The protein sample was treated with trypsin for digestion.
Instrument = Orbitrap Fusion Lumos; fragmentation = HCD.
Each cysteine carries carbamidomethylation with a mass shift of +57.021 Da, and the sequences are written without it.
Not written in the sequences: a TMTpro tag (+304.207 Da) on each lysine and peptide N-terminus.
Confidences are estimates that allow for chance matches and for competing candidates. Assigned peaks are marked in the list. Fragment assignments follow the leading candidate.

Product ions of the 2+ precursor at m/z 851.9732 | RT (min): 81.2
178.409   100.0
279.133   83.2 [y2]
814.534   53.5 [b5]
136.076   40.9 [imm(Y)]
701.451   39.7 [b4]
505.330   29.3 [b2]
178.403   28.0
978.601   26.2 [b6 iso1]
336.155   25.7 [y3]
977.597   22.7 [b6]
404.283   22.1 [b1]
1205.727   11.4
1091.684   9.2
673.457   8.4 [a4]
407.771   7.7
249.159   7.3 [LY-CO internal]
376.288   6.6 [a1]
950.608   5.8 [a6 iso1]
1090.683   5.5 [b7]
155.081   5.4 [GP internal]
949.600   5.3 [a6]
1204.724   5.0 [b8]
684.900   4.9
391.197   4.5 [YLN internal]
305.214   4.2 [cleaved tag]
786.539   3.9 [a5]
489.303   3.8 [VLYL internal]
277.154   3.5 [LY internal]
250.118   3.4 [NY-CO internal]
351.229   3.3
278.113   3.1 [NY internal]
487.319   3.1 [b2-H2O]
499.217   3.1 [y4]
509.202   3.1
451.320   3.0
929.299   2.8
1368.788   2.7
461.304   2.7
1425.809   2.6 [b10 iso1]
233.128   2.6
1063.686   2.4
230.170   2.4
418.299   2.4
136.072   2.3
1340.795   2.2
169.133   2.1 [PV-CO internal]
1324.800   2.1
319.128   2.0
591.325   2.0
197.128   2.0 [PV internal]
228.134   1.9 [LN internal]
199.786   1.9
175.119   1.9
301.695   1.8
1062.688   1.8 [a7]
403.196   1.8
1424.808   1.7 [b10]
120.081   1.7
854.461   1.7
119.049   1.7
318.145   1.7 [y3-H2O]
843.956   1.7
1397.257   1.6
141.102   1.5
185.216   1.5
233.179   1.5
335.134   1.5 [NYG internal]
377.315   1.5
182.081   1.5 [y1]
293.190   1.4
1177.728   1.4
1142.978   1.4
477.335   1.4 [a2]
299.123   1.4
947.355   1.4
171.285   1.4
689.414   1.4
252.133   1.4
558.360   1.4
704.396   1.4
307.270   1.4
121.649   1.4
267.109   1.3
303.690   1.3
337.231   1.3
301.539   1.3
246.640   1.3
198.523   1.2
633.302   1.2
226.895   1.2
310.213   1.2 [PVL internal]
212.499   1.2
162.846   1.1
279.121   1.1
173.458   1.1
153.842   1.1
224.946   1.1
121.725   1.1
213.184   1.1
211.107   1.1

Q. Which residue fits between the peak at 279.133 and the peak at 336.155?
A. A residue mass of 57.021, that of glycine (G), matches the observed gap of 57.022.

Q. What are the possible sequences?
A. VTPVLYLNYGPY
Match confidence: 0.99